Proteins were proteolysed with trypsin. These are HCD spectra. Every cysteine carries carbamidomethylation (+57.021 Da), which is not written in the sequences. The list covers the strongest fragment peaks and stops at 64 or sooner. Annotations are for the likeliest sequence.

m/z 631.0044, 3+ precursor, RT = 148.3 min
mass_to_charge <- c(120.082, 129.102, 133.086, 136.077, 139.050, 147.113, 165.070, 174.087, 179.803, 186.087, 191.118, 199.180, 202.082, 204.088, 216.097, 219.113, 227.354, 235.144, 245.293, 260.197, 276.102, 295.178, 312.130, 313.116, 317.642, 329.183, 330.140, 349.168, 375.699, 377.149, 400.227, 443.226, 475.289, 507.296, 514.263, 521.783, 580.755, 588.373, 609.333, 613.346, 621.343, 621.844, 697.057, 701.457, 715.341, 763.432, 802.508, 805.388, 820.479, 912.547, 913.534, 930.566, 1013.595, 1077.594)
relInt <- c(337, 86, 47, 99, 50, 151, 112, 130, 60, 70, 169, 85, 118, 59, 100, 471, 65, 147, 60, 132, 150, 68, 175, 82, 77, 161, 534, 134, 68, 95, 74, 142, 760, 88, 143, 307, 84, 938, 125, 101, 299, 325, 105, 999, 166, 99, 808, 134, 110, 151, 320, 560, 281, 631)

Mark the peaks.
mz,ion
147.113,y1 +K
260.197,y2 +L
475.289,y4 +SQ
588.373,y5 +L
701.457,y6 +L
802.508,y7 +T
930.566,y8 +Q
1077.594,y9 +M[Oxidation]
202.082,b2 +NS
330.140,b3 +Q
443.226,b4 +L
514.263,b5 +A
715.341,b7 +NS
129.102,y1-H2O
912.547,y8-H2O
913.534,y8-NH3
1013.595,y9-CH4SO
312.130,b3-H2O
313.116,b3-NH3
174.087,a2
186.087,int. AN
216.097,int. SQ
276.102,int. M[Oxidation]Q
329.183,int. SQL
377.149,int. M[Oxidation]QT

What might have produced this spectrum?
NSQLANSVM[Oxidation]QTLLSQLK
Confidence: 0.99

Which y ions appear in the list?
y1, y2, y4, y5, y6, y7, y8 and y9.

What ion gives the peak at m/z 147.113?
m/z 147.113, ion y1, the last residue (K), charge 1+.

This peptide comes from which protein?
Fanconi anemia group I protein (FANCI, Q9NVI1), residues 616 to 632.

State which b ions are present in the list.
b2, b3, b4, b5 and b7.